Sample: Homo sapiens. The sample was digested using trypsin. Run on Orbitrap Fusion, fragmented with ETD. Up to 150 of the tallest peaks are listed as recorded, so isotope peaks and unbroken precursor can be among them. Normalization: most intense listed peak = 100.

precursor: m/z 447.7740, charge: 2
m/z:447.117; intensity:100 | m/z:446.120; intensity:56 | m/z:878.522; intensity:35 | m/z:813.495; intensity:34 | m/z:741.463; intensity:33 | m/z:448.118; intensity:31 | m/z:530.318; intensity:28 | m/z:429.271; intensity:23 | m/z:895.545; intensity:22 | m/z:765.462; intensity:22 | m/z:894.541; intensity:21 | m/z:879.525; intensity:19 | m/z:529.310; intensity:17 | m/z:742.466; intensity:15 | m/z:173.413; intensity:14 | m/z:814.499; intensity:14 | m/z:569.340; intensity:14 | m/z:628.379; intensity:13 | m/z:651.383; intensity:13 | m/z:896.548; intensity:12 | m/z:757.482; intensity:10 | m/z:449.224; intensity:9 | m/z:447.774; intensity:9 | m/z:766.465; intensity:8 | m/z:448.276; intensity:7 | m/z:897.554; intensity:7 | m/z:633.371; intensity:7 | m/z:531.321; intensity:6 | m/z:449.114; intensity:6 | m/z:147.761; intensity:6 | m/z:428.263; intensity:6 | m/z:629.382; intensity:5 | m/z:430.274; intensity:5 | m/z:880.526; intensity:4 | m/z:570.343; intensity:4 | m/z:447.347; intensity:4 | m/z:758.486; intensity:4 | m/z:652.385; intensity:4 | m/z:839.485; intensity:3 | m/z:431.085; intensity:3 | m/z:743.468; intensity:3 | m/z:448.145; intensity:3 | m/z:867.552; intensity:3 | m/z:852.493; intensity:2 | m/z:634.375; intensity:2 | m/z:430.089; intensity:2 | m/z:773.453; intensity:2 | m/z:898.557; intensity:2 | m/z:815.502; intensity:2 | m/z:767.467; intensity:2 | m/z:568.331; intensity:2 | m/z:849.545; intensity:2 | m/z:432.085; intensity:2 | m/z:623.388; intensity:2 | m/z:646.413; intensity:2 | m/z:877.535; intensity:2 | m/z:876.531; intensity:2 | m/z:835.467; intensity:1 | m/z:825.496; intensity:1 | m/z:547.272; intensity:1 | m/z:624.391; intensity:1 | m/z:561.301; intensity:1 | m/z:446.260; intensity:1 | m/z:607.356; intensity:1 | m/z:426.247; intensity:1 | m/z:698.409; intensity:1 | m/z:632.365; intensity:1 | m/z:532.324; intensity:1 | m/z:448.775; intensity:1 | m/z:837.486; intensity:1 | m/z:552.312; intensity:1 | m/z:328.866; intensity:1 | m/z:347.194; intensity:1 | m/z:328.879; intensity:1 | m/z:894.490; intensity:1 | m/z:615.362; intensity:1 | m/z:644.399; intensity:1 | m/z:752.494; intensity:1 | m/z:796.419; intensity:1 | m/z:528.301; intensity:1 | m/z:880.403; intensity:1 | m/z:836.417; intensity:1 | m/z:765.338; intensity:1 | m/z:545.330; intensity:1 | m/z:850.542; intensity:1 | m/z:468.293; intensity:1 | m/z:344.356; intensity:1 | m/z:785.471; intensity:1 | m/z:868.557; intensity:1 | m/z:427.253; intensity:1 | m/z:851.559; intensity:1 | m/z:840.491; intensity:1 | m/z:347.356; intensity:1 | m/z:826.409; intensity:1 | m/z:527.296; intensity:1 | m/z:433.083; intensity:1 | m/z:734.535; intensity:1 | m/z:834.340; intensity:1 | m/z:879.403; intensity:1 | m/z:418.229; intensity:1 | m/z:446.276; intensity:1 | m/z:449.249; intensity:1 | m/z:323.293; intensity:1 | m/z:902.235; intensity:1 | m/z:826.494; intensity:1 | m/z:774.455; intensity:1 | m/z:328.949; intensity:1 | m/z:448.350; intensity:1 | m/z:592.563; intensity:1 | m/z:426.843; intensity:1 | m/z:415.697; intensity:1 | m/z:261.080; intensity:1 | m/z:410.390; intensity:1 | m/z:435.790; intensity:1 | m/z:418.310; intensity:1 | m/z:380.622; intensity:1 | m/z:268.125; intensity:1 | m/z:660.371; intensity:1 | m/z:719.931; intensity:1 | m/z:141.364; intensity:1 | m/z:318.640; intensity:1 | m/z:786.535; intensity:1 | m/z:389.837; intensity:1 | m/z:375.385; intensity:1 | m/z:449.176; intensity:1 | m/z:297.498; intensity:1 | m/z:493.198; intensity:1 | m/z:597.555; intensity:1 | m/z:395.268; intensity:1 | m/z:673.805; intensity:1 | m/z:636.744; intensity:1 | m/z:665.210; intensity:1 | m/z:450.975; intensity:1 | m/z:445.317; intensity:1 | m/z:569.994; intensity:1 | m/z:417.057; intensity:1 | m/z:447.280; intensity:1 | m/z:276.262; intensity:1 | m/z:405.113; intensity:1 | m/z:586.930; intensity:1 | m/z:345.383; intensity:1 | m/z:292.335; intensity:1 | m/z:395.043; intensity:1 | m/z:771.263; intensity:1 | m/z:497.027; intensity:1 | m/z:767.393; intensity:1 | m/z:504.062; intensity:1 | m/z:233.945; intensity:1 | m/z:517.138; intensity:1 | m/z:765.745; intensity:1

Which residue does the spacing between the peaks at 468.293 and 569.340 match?
The step is 101.047; threonine (T) has residue mass 101.048 and matches it.

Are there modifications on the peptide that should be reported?
No modifications to list.

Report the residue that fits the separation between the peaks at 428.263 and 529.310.
The residue mass of threonine (T) is 101.048, which matches the gap of 101.047.

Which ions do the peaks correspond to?
545.330,y5
644.399,y6 +V
757.482,y7 +L
428.263,z4
529.310,z5 +T
628.379,z6 +V
741.463,z7 +L
468.293,c4
569.340,c5 +T
765.462,c7 +VP
429.271,z4+H
530.318,z5+H
629.382,z6+H
742.466,z7+H
568.331,c5-H
447.774,precursor²⁺
894.541,precursor
430.274,z4+H M+1
448.276,precursor²⁺ M+1
448.775,precursor²⁺ M+2
531.321,z5+H M+1
532.324,z5+H M+2
570.343,c5 M+1
743.468,z7+H M+1
758.486,y7 M+1
766.465,c7 M+1
767.467,c7 M+2
895.545,precursor M+1
896.548,precursor M+2
897.554,precursor M+3

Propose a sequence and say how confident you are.
#1 HLVTTVPK, 99%